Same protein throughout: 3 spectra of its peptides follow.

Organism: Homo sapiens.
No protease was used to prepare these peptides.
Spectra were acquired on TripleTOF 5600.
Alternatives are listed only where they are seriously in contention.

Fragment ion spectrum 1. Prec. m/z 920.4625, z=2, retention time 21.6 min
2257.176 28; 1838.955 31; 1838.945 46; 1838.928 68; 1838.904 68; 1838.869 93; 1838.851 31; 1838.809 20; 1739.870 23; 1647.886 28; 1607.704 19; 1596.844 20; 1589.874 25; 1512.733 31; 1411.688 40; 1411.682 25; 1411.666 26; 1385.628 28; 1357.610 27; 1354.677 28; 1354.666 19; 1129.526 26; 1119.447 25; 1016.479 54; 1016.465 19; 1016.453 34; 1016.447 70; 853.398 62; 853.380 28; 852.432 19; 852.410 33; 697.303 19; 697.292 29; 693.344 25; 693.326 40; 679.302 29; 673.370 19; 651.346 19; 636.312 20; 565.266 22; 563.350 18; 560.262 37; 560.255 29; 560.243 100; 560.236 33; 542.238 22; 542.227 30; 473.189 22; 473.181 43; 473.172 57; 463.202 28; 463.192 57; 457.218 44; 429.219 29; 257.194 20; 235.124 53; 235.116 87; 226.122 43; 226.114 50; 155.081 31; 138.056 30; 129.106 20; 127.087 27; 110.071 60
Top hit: VDLTGPQLYGVHPHGSY
Probability: 0.99
What each peak is:
y5+: 560.243
y8+: 853.398
immonium H: 110.071
y4+: 463.192
int YGVH: 457.218
y9+: 1016.453
y14+: 1512.733
y6-H2O+: 679.302
b4+: 429.219
y10+: 1129.526
b7-H2O+: 693.344
y13+: 1411.682
y10++: 565.266
y5-H2O+: 542.238
y6+: 697.303
y12+: 1354.666

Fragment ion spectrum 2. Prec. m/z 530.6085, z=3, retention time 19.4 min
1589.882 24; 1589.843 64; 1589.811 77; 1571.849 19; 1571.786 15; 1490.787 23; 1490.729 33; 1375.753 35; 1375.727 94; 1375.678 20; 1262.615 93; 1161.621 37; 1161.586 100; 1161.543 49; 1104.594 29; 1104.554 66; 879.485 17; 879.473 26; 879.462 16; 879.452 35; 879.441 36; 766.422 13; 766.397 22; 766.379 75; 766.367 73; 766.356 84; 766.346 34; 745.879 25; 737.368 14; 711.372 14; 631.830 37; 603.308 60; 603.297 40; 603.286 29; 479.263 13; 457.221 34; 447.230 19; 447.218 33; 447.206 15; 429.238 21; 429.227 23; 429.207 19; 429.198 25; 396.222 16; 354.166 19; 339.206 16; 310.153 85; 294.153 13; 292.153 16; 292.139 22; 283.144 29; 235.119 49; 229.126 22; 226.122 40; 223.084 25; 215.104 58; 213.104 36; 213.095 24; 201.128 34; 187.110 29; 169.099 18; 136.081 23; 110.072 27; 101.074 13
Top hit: VDLTGPQLYGVHPHG
Probability: 0.99
What each peak is:
y11+: 1161.586
y13+: 1375.727
y12+: 1262.615
y3+: 310.153
precursor+: 1589.811
y7+: 766.367
y10+: 1104.554
b2+: 215.104
y6+: 603.297
y12++: 631.830
y8+: 879.452
int YGVH: 457.221
y14+: 1490.729
a2+: 187.110
int GPQ: 283.144
immonium H: 110.072
y14++: 745.879
y4-H2O+: 429.198
y2+: 213.095
y3-H2O+: 292.139
b4+: 429.238
int PQL: 339.206
int GPQL: 396.222
y4+: 447.206
b7+: 711.372
y14-NH3++: 737.368
int GVH: 294.153
immonium Q: 101.074

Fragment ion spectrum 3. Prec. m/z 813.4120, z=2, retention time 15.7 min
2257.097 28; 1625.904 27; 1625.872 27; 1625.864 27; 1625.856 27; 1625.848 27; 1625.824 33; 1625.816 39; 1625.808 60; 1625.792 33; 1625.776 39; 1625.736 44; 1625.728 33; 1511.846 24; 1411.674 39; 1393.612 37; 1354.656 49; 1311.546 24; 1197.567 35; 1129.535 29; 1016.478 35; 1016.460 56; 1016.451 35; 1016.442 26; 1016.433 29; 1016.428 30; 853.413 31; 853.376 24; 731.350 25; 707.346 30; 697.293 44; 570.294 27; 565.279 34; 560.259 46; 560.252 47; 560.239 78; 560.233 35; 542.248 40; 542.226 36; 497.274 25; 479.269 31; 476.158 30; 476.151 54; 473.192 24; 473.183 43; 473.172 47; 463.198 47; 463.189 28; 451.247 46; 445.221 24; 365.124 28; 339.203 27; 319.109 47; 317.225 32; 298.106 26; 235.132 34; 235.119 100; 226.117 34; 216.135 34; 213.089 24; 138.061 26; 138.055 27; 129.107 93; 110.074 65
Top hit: LTGPQLYGVHPHGSY
Probability: 0.99
What each peak is:
immonium H: 110.074
precursor+: 1625.808
y9+: 1016.460
y12+: 1354.656
y5+: 560.252
y4+: 463.198
y6+: 697.293
y13+: 1411.674
y5-H2O+: 542.226
y10++: 565.279
y8+: 853.413
b5-H2O+: 479.269
y10+: 1129.535
int PQL: 339.203
b5+: 497.274

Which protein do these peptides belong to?
Proteasome subunit beta type-10 (PSMB10, P40306).

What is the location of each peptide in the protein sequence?
VDLTGPQLYGVHPHG (142-156), VDLTGPQLYGVHPHGSY (142-158), LTGPQLYGVHPHGSY (144-158).

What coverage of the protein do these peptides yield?
That is 17 of 273 residues, so 6%.